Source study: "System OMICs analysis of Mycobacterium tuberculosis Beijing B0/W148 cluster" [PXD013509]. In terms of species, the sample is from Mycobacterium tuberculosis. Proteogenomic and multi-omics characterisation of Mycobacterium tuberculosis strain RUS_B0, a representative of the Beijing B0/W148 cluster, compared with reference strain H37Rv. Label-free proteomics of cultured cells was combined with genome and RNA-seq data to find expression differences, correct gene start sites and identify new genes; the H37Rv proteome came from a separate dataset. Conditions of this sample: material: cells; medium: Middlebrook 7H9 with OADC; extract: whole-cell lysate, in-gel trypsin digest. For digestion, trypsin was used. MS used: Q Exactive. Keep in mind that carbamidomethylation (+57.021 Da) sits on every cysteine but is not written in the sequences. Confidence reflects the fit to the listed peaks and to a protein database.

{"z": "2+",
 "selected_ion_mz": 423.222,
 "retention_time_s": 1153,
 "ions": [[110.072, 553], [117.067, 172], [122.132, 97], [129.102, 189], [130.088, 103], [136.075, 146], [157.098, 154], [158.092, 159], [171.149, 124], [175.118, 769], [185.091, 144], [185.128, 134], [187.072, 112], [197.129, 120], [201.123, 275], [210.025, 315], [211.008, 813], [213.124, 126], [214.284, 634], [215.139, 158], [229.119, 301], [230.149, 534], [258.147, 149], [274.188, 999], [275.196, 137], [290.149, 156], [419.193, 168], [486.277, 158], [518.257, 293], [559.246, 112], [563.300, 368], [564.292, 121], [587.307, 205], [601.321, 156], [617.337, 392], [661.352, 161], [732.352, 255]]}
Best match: LDVVEDR
Posterior probability: 99%
Modifications: none; Calculated monoisotopic mass: 844.4290 Da; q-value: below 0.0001; Precursor neutral mass: 844.429 Da; Order not shown by the fragments: none
Annotated peaks: y(1)-17 at 158.092, y(1) at 175.118, a(2) at 201.123, b(2) at 229.119, y(2) at 290.149, y(3) at 419.193, y(4) at 518.257, y(5) at 617.337, y(6) at 732.352